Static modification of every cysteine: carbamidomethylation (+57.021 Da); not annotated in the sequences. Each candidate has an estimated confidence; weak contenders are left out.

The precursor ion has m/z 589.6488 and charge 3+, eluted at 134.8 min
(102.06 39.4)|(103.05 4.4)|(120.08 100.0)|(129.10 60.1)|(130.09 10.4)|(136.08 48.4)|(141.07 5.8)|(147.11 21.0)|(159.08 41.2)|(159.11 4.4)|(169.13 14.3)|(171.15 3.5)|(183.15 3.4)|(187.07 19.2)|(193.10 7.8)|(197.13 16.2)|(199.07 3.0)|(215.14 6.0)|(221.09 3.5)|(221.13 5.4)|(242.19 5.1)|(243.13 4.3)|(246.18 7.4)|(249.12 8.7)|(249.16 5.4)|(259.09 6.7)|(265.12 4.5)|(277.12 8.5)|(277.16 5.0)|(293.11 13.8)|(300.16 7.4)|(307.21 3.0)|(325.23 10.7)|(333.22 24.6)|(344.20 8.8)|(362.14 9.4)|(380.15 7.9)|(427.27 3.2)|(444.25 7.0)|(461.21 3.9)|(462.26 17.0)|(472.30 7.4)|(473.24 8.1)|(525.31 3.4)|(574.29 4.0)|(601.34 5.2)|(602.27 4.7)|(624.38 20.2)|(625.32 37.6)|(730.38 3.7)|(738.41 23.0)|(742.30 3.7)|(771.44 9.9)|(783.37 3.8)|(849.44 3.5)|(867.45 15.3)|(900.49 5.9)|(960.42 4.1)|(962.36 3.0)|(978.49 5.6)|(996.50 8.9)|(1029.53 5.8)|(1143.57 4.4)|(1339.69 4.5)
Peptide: DALKPVFEELYESVK [near certain]
Mods: none | Elemental formula: C82H127N17O26 | Calculated mass: 1765.9138 Da | Cleavages seen: 13 of 14 | Protein's organism: Candida albicans | Order not fixed by the main ion series: D1-A2
Ion assignments: 102.06: imm. E, 120.08: imm. F, 129.10: y(1)-H2O, 130.09: y(1)-NH3, 136.08: imm. Y, 147.11: y(1), 159.08: a(2), 169.13: internal PV-CO, 187.07: b(2), 197.13: internal PV, 215.14: internal EL-CO, 242.19: internal LK, 243.13: internal EL, 246.18: y(2), 249.12: internal FE-CO, 249.16: internal LY-CO, 259.09: internal EE, 265.12: internal YE-CO, 277.12: internal FE, 277.16: internal LY, 293.11: internal YE, 300.16: b(3), 325.23: internal KPV, 333.22: y(3), 344.20: internal PVF, 362.14: internal YES-H2O, 380.15: internal YES, 444.25: y(4)-H2O, 462.26: y(4), 472.30: internal KPVF, 473.24: internal PVFE, 525.31: b(5), 624.38: b(6), 625.32: y(5), 738.41: y(6), 771.44: b(7), 849.44: y(7)-H2O, 867.45: y(7), 900.49: b(8), 978.49: y(8)-H2O, 996.50: y(8), 1029.53: b(9), 1143.57: y(9), 1339.69: y(11)

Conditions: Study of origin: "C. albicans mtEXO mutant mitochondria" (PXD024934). Taxonomy: Candida albicans. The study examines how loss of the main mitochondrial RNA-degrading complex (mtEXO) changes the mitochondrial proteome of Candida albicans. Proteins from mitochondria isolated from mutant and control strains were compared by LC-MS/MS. Sample conditions: material: isolated mitochondria; extract: FASP trypsin digest. Proteolytic enzyme: trypsin. Acquisition: HCD on LTQ Orbitrap Elite.